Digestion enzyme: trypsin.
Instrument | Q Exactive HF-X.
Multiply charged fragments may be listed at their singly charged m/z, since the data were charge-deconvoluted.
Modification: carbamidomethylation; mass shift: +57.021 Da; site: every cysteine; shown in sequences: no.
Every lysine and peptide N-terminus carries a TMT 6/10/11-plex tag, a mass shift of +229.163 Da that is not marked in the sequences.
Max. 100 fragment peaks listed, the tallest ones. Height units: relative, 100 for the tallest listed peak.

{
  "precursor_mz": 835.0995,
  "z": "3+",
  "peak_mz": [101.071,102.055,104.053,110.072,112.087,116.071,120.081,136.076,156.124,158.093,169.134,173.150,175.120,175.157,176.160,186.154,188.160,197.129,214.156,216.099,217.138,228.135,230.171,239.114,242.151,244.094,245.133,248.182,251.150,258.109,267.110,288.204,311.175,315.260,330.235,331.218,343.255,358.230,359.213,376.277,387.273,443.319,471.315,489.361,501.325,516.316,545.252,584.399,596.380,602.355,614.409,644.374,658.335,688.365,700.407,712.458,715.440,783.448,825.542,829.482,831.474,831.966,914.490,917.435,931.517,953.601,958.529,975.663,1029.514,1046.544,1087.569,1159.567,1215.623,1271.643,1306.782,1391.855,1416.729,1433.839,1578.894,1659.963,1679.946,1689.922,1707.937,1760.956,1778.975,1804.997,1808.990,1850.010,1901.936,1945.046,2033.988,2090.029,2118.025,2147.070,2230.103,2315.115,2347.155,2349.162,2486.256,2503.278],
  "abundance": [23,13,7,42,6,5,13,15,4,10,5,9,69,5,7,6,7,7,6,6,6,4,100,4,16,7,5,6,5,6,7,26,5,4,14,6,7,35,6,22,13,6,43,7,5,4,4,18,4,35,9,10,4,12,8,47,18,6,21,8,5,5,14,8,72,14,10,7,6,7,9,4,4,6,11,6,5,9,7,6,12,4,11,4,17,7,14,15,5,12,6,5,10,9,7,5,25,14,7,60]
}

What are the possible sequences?
QLMLNEEQLEDMRQELVR 99%

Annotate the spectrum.
230.171 [cleaved tag] | 931.517 [y7] | 175.120 [y1] | 2503.278 [precursor] | 471.315 [b2] | 602.355 [b3] | 358.230 [b1] | 101.071 [imm. Q] | 715.440 [b4] | 330.235 [a1] | 914.490 [y7-NH3] | 102.055 [imm. E] | 387.273 [y3] | 158.093 [y1-NH3] | 958.529 [b6] | 644.374 [y5] | 1087.569 [b7] | 829.482 [b5] | 104.053 [imm. M] | 2230.103 [b16] | 1046.544 [y8] | 443.319 [a2] | 1029.514 [y8-NH3] | 1271.643 [y10-NH3] | 783.448 [y6-NH3] | 112.087 [imm. R-NH3] | 1416.729 [y11] | 1901.936 [y15] | 1215.623 [b8] | 516.316 [y4] | 545.252 [internal MRQE]

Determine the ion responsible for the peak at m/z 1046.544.
Peak m/z 1046.544 -> y8: the last 8 residues (DMRQELVR), charge 1+.

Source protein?
A-kinase anchor protein 9 (AKAP9, Q99996), residues 1579 to 1596.

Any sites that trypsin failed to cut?
1: after R13.